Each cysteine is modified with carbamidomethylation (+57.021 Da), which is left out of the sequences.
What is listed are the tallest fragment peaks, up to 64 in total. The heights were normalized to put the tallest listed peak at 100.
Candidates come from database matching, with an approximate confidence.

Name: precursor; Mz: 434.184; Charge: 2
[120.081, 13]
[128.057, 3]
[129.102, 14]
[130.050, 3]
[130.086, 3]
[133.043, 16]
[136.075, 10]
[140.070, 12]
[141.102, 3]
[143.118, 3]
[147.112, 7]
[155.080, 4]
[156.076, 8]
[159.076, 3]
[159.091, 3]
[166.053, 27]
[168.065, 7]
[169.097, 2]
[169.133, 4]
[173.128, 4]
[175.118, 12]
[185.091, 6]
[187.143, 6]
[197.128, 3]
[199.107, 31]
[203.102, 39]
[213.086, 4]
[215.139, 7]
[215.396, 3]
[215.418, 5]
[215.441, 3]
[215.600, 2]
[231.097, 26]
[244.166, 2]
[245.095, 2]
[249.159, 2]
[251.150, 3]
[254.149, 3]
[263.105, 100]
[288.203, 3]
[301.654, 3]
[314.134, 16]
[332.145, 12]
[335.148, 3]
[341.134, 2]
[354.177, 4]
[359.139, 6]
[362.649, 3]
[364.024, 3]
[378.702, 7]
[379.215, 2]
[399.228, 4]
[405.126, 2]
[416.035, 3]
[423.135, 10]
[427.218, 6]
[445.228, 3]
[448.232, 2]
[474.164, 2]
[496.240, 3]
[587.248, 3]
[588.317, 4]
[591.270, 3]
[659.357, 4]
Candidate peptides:
1) TETLCPM[+15.9949] | 0.98
Modified residues: oxidation on M7; Calculated mass: 866.3514 Da; Matched intensity: 61%; Protein: Mucin-2 (Fcgbpl1, E9PVG8); Position in protein: 710-716; Taxon: Mus musculus; Precursor neutral mass: 866.353 Da
Ions assigned:
mz,ion
133.04,immonium C(cam)
166.05,y1
187.14,int. TL-CO
197.13,int. TL-H2O
199.11,y2-CH4SO
203.10,a2
213.09,b2-H2O
215.14,int. TL
231.10,b2
245.10,y2-H2O
263.11,y2
314.13,b3-H2O
332.15,b3
359.14,y3-CH4SO
405.13,y3-H2O
423.14,y3
427.22,b4-H2O
445.23,b4
587.25,b5-H2O

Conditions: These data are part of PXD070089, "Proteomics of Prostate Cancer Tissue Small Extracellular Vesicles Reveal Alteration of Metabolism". The sample originates from Mus musculus. The sample: material: prostate tissue small extracellular vesicles; extract: ultracentrifugation with iodixanol density cushion. The proteins were cleaved with trypsin. Instrument: Q Exactive HF, HCD.